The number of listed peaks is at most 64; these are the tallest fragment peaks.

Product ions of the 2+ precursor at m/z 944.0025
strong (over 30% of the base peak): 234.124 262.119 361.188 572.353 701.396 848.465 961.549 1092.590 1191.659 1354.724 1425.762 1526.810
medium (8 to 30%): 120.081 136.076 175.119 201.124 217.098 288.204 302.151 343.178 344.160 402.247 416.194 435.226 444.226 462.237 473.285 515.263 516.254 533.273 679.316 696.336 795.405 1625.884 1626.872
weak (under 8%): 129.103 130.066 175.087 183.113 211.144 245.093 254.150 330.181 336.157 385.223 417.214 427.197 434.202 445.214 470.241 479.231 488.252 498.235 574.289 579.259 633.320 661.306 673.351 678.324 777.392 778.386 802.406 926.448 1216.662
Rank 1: NFVTAYVMLFEVANLR
Chance of being right: 99%
Calculated monoisotopic mass: 1885.9760 Da | Matched intensity: 86% | Protein match: Synaptic vesicle membrane protein VAT-1 homolog-like (VAT1L, Q9HCJ6) | Measured neutral mass: 1885.990 Da
Peak assignments: imm F = 120.081, imm Y = 136.076, y1 = 175.119, int VT-18 = 183.113, int VT = 201.124, a2 = 234.124, b2-17 = 245.093, b2 = 262.119, y2 = 288.204, int TAY = 336.157, b3-18 = 343.178, b3-17 = 344.160, b3 = 361.188, y3-17 = 385.223, y3 = 402.247, int VTAY = 435.226, b4-18 = 444.226, b4-17 = 445.214, b4 = 462.237, y4 = 473.285, b5-18 = 515.263, b5 = 533.273, y5 = 572.353, b6-18 = 678.324, b6-17 = 679.316, b6 = 696.336, y6 = 701.396, b7-18 = 777.392, b7-17 = 778.386, b7 = 795.405, y7 = 848.465, b8 = 926.448, y8 = 961.549, y9 = 1092.590, y10 = 1191.659, y11 = 1354.724, y12 = 1425.762, y13 = 1526.810, y14 = 1625.884

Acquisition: The sample originates from Homo sapiens. For these spectra the fragmentation method was HCD.